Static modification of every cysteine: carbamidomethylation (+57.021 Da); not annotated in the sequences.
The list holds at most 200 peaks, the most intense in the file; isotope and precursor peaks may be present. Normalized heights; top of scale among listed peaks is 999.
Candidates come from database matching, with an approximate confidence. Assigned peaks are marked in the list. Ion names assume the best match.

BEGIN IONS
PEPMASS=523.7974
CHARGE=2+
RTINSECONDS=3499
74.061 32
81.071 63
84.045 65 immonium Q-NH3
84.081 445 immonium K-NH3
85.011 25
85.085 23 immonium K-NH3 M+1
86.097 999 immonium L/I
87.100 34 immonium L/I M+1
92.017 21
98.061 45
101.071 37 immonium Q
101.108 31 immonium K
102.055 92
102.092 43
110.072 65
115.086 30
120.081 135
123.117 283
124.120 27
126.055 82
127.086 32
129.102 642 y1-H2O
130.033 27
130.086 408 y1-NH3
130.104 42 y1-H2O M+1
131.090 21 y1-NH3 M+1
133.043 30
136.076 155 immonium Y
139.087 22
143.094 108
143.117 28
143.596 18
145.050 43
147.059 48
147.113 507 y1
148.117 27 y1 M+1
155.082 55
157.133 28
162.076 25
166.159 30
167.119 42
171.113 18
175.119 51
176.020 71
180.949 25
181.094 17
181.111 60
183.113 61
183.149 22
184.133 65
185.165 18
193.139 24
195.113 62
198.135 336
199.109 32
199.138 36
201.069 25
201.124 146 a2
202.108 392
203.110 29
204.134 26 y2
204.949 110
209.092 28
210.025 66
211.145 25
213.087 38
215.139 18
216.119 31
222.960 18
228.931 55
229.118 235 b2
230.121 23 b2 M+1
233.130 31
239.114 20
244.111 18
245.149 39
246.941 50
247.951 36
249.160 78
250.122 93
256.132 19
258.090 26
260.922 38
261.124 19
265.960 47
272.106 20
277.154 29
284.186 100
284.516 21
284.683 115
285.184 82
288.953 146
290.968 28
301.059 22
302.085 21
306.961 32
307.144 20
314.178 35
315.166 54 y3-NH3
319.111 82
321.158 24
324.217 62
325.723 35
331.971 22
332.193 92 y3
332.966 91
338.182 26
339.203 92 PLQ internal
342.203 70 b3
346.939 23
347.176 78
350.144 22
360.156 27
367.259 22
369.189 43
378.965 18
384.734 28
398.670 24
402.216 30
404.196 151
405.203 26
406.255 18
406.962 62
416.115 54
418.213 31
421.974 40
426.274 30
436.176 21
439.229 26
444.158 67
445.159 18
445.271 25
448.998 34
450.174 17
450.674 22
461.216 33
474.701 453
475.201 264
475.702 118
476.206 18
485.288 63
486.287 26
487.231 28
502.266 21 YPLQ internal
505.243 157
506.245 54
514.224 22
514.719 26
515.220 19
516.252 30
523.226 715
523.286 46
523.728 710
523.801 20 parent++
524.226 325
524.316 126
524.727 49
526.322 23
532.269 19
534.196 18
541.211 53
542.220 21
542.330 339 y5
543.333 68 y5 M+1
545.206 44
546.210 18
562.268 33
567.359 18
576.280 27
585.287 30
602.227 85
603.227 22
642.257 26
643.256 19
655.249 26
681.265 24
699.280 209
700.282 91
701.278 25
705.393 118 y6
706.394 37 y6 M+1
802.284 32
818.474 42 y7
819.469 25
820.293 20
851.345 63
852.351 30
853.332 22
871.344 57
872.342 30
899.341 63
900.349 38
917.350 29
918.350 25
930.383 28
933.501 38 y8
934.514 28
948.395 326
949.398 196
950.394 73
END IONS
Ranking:
* IDIYPLQGK [0.99]
Modified residues: none; Bond coverage: 7 of 8; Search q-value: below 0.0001; Protein's organism: Ectocarpus siliculosus; Observed mass: 1045.580 Da

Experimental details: The sample was taken from Ectocarpus siliculosus. Proteins were cut into peptides with trypsin. Fragmentation: HCD; instrument: Q Exactive HF-X.